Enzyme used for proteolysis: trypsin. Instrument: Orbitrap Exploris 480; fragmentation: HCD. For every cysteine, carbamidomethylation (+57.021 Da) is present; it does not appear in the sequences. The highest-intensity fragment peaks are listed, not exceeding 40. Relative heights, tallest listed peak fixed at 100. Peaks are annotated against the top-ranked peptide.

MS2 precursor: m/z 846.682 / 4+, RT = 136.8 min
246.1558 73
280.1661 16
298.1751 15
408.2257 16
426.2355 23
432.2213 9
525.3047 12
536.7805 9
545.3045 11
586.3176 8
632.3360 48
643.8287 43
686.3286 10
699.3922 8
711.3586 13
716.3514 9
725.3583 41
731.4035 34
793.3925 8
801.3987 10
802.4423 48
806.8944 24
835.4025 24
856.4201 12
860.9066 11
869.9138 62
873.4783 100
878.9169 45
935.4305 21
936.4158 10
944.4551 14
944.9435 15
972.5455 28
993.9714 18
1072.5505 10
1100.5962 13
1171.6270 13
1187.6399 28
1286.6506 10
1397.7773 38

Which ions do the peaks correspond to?
ion	m/z
y(2)	246.1558
internal PIS-H2O	280.1661
internal PIS	298.1751
internal PISQ	426.2355
y(4)	432.2213
internal PISQV	525.3047
b(10)++	536.7805
y(5)	545.3045
b(11)++	586.3176
y(6)	632.3360
b(12)++	643.8287
y(14)++	699.3922
b(13)-H2O++	716.3514
b(13)++	725.3583
y(7)	731.4035
y(8)	802.4423
b(14)++	806.8944
b(15)++	835.4025
b(16)-H2O++	869.9138
y(9)	873.4783
b(16)++	878.9169
b(17)-H2O++	935.4305
y(10)	972.5455
b(18)++	993.9714
b(10)	1072.5505
y(11)	1100.5962
b(11)	1171.6270
y(12)	1187.6399
b(12)	1286.6506
y(14)	1397.7773

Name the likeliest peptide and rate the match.
AHTGLLDHVQVDYYGSMVPISQVAAVSLADAR
Posterior probability: 0.99